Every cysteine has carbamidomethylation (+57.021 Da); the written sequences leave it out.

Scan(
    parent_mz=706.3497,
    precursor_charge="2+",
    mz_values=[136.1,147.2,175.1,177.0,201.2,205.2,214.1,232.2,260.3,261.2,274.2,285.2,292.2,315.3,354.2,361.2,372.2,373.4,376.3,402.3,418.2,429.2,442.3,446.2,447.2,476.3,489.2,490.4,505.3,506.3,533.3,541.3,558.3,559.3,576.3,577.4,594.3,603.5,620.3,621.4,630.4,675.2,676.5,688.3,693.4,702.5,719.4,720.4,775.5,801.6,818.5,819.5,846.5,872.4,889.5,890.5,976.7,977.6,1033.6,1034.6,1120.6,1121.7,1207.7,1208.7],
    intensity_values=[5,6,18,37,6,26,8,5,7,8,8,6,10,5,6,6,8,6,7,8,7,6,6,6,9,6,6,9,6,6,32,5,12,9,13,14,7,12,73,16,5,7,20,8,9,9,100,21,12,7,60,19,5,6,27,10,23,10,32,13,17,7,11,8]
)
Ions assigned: 175.1 -> y1, 274.2 -> y2, 315.3 -> b3, 402.3 -> b4, 429.2 -> y4-NH3, 446.2 -> y4, 533.3 -> y5, 675.2 -> b7-H2O, 676.5 -> b7-NH3, 693.4 -> b7, 702.5 -> y7-NH3, 719.4 -> y7, 720.4 -> y7 isotope, 1120.6 -> b12-H2O, 1207.7 -> y12-H2O, 1208.7 -> y12-H2O isotope
Likeliest peptide: VSQSPHGSVSDGVR
Estimated confidence: 0.98
Modified residues: none; Molecular formula: C57H94N20O22; Theoretical neutral mass: 1410.6852 Da; Precursor error: -0.2 ppm; Matched intensity: 32%; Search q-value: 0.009; Protein's organism: Homo sapiens; Neutral mass: 1410.685 Da; Order not shown by the fragments: V1-Q3, P5-G7, S8-V9, D11-G12

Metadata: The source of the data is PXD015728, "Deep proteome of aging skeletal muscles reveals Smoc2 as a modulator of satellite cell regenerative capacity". Derived from Homo sapiens. For digestion, trypsin was used. The mass spectrometer used for acquisition was Orbitrap Fusion Lumos. MS2 resolution: low (0.5 m/z tolerance).